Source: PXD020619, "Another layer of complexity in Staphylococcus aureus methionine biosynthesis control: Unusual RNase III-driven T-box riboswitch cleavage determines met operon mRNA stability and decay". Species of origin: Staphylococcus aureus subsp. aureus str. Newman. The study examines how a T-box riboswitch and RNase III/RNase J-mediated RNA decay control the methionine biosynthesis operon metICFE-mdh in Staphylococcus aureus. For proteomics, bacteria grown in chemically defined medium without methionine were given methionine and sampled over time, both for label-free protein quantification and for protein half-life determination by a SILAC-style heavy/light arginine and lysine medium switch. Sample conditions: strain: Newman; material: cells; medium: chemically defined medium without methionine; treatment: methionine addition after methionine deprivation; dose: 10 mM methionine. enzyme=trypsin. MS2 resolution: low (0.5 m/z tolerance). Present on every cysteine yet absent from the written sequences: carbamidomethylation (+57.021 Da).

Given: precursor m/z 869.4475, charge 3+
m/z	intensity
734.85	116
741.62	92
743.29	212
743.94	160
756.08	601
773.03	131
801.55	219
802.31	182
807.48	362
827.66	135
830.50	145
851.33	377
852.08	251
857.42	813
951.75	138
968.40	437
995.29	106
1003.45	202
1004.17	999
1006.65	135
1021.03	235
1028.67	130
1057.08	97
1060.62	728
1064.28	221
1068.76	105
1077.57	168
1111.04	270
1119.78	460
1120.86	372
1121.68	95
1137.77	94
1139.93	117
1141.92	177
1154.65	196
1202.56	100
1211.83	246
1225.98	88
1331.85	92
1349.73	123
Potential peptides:
- ALNSTIANVDEDIEK(+8.01)LSYQPQNK(+8.01) (fairly high)
Mods: a heavy SILAC label on K15 and a heavy SILAC label on K23
Elemental formula: C99[13C]12H180N26[15N]4O41
Precursor error: +0.0 ppm
Share of listed intensity explained: 32%
Bonds covered: 8 of 22
Taxon: Staphylococcus aureus
Observed mass: 2605.321 Da
Stretches of unproven order: A1-L2, N8-E14, K15-Q19, P20-K23
Ions assigned:
743.29,b14^2
968.40,y16^2
1004.17,y17^2
1057.08,b19^2
1060.62,y18^2
1111.04,y19^2
1154.65,y20^2
1211.83,y21^2